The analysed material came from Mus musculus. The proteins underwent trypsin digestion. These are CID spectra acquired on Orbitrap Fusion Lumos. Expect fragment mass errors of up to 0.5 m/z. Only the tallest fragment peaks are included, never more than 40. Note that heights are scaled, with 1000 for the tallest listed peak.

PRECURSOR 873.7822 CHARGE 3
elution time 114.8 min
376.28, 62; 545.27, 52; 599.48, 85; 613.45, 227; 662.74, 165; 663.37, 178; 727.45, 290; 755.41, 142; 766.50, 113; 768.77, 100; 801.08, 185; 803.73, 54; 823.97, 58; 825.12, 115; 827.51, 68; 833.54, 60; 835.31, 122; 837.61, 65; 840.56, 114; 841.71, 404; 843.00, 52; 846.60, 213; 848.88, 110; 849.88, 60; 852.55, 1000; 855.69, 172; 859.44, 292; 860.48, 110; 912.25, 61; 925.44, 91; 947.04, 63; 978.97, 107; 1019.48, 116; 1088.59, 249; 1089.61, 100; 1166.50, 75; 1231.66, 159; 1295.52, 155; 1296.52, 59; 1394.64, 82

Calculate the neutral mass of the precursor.
2618.325 Da = 3 × (m/z − 1.00728).

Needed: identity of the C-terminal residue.
The residue is lysine (K).

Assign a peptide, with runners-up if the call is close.
[+229.1629]-NGGSPIIGYHVEM[+15.9949]C[+57.0215]PVGTEK[+229.1629]
ID confidence: 0.99

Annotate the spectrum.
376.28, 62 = y1; 545.27, 52 = b4; 599.48, 85 = unassigned; 613.45, 227 = b10^2; 662.74, 165 = b11^2; 663.37, 178 = y4; 727.45, 290 = b12^2; 755.41, 142 = b6; 766.50, 113 = y11^2; 768.77, 100 = unassigned; 801.08, 185 = b13^2; 803.73, 54 = unassigned; 823.97, 58 = unassigned; 825.12, 115 = unassigned; 827.51, 68 = unassigned; 833.54, 60 = unassigned; 835.31, 122 = unassigned; 837.61, 65 = unassigned; 840.56, 114 = a7; 841.71, 404 = unassigned; 843.00, 52 = unassigned; 846.60, 213 = unassigned; 848.88, 110 = unassigned; 849.88, 60 = unassigned; 852.55, 1000 = unassigned; 855.69, 172 = unassigned; 859.44, 292 = y6; 860.48, 110 = y6 M+1; 912.25, 61 = unassigned; 925.44, 91 = b8; 947.04, 63 = unassigned; 978.97, 107 = b16^2; 1019.48, 116 = y7; 1088.59, 249 = b9; 1089.61, 100 = b9 M+1; 1166.50, 75 = y8; 1231.66, 159 = unassigned; 1295.52, 155 = y9; 1296.52, 59 = y9 M+1; 1394.64, 82 = y10

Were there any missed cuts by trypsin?
None.

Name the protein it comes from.
Titin (Ttn, A2ASS6), residues 16100 to 16119.

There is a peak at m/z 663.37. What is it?
m/z 663.37 corresponds to y4, i.e. the last 4 residues (GTEK), charge 1+.

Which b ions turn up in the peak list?
b4, b6, b8, b9, b10, b11, b12, b13 and b16.